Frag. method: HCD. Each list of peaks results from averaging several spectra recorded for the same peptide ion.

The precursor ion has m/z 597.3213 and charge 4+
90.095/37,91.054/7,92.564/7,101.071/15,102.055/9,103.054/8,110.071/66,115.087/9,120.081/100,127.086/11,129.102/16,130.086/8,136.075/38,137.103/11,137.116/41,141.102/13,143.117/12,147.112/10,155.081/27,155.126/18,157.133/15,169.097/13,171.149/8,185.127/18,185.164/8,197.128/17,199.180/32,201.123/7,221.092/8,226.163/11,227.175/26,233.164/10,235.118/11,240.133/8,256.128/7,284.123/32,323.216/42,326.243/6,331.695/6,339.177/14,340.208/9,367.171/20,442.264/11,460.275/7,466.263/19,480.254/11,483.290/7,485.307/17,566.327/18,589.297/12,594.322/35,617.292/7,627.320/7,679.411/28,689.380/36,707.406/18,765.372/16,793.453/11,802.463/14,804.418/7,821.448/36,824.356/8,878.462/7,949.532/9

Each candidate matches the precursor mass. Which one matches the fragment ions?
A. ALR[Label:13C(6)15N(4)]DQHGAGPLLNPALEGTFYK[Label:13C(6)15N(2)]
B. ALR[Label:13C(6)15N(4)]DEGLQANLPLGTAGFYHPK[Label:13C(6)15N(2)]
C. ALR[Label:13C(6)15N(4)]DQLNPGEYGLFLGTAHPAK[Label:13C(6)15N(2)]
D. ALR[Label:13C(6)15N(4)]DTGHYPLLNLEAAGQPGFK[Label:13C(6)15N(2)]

Candidate C.

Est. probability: 99%
Fragment ions: 101.071: imm(Q); 102.055: imm(E); 110.071: imm(H); 120.081: imm(F); 127.086: internal PG-CO; 136.075: imm(Y); 137.116: y1-H2O; 141.102: internal PA-CO; 155.081: internal PG; 155.126: y1; 157.133: a2; 169.097: internal PA; 185.127: b2; 221.092: internal YG; 226.163: y2; 235.118: internal HP; 284.123: internal PGE; 323.216: y3; 367.171: internal GTAH; 442.264: y4-H2O; 460.275: y4; 466.263: b4; 566.327: a5; 594.322: b5; 617.292: internal PGEYGL; 679.411: a6; 689.380: y7; 707.406: b6; 793.453: a7; 802.463: y8; 804.418: b7-NH3; 821.448: b7; 949.532: y9